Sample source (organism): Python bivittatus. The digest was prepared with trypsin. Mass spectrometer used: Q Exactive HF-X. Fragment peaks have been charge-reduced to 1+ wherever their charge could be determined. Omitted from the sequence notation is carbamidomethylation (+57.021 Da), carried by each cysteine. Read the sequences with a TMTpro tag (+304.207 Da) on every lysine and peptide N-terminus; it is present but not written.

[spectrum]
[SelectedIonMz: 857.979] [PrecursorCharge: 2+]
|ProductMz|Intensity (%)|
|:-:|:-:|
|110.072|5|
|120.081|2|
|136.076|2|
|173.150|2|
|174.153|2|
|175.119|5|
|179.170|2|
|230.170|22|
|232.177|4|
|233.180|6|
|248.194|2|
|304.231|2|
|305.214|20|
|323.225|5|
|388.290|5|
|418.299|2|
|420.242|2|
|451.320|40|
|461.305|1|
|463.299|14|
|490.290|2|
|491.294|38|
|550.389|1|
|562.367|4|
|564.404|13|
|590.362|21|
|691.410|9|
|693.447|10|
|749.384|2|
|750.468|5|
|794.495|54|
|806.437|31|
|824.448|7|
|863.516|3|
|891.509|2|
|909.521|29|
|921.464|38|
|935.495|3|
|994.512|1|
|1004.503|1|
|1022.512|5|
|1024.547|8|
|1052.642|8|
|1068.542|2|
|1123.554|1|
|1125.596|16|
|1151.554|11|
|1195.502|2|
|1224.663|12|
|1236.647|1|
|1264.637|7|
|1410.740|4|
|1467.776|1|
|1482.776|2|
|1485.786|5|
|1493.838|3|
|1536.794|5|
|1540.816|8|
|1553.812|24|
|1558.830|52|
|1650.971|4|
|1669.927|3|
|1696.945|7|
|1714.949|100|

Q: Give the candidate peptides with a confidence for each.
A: WVTDN(+0.98)TEIK
Estimated confidence: 99%

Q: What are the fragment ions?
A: 451.320 y1 | 564.404 y2 | 693.447 y3 | 794.495 y4 | 909.521 y5 | 1024.547 y6 | 1125.596 y7 | 1224.663 y8 | 491.294 b1 | 590.362 b2 | 691.410 b3 | 806.437 b4 | 921.464 b5 | 1022.512 b6 | 1151.554 b7 | 1264.637 b8 | 891.509 y5-H2O | 1004.503 b6-H2O | 463.299 a1 | 562.367 a2 | 994.512 a6 | 1123.554 a7 | 1236.647 a8 | 1714.949 prec | 305.214 intact tag

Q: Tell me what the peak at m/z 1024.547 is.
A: m/z 1024.547: y6, the last 6 residues (DNTEIK), charge 1+.

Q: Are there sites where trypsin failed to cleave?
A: Zero.

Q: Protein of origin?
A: Titin (TTN, A0A9F5I8Y1), residues 16839 to 16847.

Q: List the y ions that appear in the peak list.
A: y1, y2, y3, y4, y5, y6, y7 and y8.